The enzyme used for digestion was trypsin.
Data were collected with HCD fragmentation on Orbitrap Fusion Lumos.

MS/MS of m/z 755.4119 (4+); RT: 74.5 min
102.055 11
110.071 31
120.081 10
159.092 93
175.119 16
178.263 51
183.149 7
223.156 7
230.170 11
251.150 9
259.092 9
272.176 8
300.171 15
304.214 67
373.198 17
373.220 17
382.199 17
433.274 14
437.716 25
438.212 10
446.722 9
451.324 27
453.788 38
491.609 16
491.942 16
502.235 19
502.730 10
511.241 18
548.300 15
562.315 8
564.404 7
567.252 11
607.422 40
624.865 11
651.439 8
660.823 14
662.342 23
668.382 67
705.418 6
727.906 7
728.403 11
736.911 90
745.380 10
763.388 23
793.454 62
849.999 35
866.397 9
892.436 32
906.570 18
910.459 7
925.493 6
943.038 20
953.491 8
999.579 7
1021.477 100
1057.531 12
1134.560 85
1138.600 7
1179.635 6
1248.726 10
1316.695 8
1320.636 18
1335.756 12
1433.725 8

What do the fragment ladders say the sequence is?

Since the precursor at m/z 755.4119 has charge 4+, its neutral mass is 3017.618 Da.

y ions, from the C-terminus, starting at water plus a proton (19.018):
y1 175.119: +156.101 = R
y2 607.422: +432.303 = K(+304.21)
y(n) 906.570: +299.148 = a mass that would fit L/I + W
y(n) 1248.726: +342.156 = an open gap
y(n) 1335.756: +87.030 = S
End of the y ladder to MH+: 1682.87 = an open gap

Beginning at a proton (1.007), read the b ions from the N-terminus:
b1 433.274: +432.267 = Q with the terminal +304.21
b2 548.300: +115.026 = D
b3 662.342: +114.042 = N
b4 763.388: +101.046 = T
b5 892.436: +129.048 = E
b6 1021.477: +129.041 = E
b7 1134.560: +113.083 = L/I
b8 1320.636: +186.076 = W
b9 1433.725: +113.089 = L/I

From b 1433.725, y 1335.756 and the neutral mass: 250.15 = a mass that would fit H + L/I

Partial sequence: (+304.21)-QDNTEELWL[gap 250.15]S[gap 342.156][gap 299.148]K(+304.21)R. Read L as L or I.

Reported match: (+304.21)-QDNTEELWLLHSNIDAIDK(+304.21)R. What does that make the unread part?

LH accounts for the 250.15 gap (calc. 250.143).
NID accounts for the 342.156 gap (calc. 342.154).
AID accounts for the 299.148 gap (calc. 299.148).
The whole peptide comes to 3017.607 Da, against 3017.618 measured.

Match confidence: 0.99
Fragment assignments:
- y1, 175.119
- y2, 607.422
- y2++, 304.214
- y5, 906.570
- y5++, 453.788
- y8, 1248.726
- y8++, 624.865
- y9, 1335.756
- y9++, 668.382
- y10++, 736.911
- y10+++, 491.609
- y11++, 793.454
- y12++, 849.999
- y13++, 943.038
- y14++, 999.579
- b1, 433.274
- b2, 548.300
- b3, 662.342
- b4, 763.388
- b5, 892.436
- b6, 1021.477
- b7, 1134.560
- b8, 1320.636
- b9, 1433.725
- y3-NH3, 705.418
- y10-H2O++, 727.906
- y10-NH3++, 728.403
- b4-H2O, 745.380
- int. LH-CO, 223.156
- int. LH, 251.150
- int. EE, 259.092
- int. LW-CO, 272.176
- int. LW, 300.171
- imm E, 102.055
- imm H, 110.071
- imm W, 159.092
- y10+++ 13C, 491.942